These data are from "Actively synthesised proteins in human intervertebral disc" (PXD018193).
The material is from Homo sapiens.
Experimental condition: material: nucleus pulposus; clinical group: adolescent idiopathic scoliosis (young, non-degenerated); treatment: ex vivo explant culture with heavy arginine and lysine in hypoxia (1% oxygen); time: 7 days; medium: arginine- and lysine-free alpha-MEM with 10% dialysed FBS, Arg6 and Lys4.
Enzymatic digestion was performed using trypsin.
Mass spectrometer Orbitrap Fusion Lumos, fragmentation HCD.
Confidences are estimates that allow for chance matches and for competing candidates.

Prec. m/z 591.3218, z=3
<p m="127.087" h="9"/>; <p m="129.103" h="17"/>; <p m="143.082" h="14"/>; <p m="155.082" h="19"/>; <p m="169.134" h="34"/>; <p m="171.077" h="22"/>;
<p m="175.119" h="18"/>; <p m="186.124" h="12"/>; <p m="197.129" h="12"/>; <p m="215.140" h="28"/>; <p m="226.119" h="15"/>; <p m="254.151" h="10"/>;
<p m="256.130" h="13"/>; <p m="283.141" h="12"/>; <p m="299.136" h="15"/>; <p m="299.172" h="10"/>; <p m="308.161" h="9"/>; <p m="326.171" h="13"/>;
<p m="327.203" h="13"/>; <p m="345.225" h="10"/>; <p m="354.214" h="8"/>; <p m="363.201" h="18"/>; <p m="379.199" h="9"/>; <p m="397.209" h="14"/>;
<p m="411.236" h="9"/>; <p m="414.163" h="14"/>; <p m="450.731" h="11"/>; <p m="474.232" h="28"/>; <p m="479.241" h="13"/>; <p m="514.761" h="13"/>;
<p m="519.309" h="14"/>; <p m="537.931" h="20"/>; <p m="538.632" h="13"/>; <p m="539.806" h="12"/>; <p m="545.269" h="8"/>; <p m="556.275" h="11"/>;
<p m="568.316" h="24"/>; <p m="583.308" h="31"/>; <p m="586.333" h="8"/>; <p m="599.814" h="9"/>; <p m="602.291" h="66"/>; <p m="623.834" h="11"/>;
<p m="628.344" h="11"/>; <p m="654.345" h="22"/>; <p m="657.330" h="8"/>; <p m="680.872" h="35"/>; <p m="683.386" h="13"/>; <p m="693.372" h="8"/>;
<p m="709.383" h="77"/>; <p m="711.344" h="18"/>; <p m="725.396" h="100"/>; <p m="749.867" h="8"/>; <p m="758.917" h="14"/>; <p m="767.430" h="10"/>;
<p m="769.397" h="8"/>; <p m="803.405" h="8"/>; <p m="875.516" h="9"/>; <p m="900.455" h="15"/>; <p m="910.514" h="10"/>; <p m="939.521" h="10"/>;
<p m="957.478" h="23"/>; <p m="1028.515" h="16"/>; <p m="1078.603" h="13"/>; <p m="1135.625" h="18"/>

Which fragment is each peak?
* 175.12 = y1 +R
* 345.23 = y3 +GL
* 628.34 = y6 +GPE
* 725.40 = y7 +P
* 363.20 = y7^2+
* 910.51 = y9 +GK
* 1078.60 = y11 +PA
* 539.81 = y11^2+
* 1135.63 = y12 +G
* 568.32 = y12^2+
* 680.87 = y14^2+ +PQ
* 709.38 = y15^2+ +G
* 758.92 = y16^2+ +V
* 538.63 = y17^3+ +P
* 256.13 = b3 +TGP
* 623.83 = y13-NH3^2+
* 226.12 = internal GPA
* 254.15 = internal GPV
* 283.14 = internal GPQ
* 354.21 = internal PAGK
* 397.21 = internal PEGL

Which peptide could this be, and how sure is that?
TGPVGPQGPAGKPGPEGLR
Probability: 99%